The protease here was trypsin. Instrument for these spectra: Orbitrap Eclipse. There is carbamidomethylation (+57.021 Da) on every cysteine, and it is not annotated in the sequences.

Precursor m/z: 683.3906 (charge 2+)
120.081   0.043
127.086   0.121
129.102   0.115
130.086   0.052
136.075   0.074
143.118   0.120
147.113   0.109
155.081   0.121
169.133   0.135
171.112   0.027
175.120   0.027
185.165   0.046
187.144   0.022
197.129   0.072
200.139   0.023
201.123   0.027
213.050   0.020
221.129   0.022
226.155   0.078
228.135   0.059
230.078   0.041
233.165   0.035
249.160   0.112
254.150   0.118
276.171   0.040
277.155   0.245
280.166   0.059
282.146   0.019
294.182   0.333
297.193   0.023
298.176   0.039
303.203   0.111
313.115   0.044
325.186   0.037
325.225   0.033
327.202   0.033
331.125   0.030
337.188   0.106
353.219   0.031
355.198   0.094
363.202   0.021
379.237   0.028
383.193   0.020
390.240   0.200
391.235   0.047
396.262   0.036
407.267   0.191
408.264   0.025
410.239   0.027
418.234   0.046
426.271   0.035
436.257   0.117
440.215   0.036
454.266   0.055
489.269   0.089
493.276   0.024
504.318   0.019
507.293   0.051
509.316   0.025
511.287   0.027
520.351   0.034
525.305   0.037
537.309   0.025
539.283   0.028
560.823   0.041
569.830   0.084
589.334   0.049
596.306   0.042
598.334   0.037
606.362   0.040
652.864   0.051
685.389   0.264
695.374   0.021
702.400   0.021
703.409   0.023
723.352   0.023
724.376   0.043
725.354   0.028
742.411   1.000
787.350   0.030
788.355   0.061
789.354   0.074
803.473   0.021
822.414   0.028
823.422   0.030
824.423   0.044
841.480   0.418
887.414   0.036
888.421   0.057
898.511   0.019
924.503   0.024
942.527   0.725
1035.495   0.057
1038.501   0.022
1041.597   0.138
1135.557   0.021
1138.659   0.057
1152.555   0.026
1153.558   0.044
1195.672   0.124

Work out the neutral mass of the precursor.
It is 1364.767 Da, since (m/z − 1.00728) × 2 gives that value.

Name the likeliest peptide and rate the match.
AVGPVTVGPVADGVK (99%)

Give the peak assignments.
  127.086 internal GP-28
  129.102 y1-18
  130.086 y1-17
  143.118 a2
  147.113 y1
  155.081 internal GP
  169.133 internal PV-28
  171.112 b2
  197.129 internal PV
  200.139 a3
  201.123 internal VT
  228.135 b3
  254.150 internal VGP
  280.166 internal PVT-18
  297.193 a4
  298.176 internal PVT
  303.203 y3
  325.186 b4
  353.219 internal VGPV
  355.198 internal GPVT
  383.193 internal PVAD
  418.234 y4
  440.215 internal PVADG
  454.266 internal PVTVG
  489.269 y5
  507.293 b6-18
  525.305 b6
  539.283 internal PVADGV
  560.823 y12-18^2
  569.830 y12^2
  589.334 y13-18^2
  598.334 y13^2
  606.362 b7-18
  685.389 y7
  742.411 y8
  841.480 y9
  942.527 y10
  1041.597 y11
  1138.659 y12
  1195.672 y13